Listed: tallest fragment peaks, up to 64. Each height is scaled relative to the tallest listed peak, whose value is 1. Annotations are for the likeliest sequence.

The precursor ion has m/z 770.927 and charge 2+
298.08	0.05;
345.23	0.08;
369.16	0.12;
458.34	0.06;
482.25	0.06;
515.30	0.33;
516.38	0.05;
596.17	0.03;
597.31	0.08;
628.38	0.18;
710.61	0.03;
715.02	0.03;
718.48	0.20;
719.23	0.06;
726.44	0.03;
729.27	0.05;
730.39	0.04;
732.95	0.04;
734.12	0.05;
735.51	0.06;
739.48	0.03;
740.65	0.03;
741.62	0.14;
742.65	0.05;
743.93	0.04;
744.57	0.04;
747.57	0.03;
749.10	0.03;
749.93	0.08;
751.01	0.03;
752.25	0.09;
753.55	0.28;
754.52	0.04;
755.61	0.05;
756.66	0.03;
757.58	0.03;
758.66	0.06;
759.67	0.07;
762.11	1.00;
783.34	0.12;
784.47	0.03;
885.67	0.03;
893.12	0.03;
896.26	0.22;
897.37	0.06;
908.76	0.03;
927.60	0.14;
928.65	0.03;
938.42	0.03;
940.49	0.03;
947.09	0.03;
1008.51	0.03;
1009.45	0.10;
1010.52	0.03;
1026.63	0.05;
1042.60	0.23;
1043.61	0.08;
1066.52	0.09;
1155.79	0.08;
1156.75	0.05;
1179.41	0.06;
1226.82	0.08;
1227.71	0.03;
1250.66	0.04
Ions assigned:
- 345.23: y3 +AVR
- 458.34: y4 +L
- 515.30: y5 +G
- 628.38: y6 +L
- 741.62: y7 +L
- 927.60: y8 +W
- 1042.60: y9 +D
- 1155.79: y10 +I
- 1226.82: y11 +A
- 1026.63: b8
- 298.08: b2-NH3
- 369.16: b3-NH3
- 482.25: b4-NH3
- 597.31: b5-NH3
- 783.34: b6-NH3
- 1008.51: b8-H2O
- 1009.45: b8-NH3
- 1066.52: b9-NH3
- 1250.66: b11-NH3
- 762.11: prec-H2O^2
- 516.38: y5 iso1
- 742.65: y7 iso1
- 784.47: b6-NH3 iso1
- 928.65: y8 iso1
- 1010.52: b8-NH3 iso1
- 1043.61: y9 iso1
- 1156.75: y10 iso1
- 1227.71: y11 iso1
Plausible peptides:
- QE[+57.0215]AIDWLLGLAVR: tentative
- [+57.0215]-QEAIDWLLGLAVR: speculative
The doubt is over which residue is modified.
Observed mass: 1539.839 Da

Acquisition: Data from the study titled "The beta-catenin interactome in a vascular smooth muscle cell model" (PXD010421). The sample under study is from Rattus norvegicus. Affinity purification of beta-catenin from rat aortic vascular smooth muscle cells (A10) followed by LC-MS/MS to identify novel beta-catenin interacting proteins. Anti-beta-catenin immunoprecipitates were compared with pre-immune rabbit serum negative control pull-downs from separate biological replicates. The protease used was trypsin. The spectra come from LTQ Orbitrap Elite, and fragmentation was by CID. Expect fragment mass errors of up to 0.5 m/z.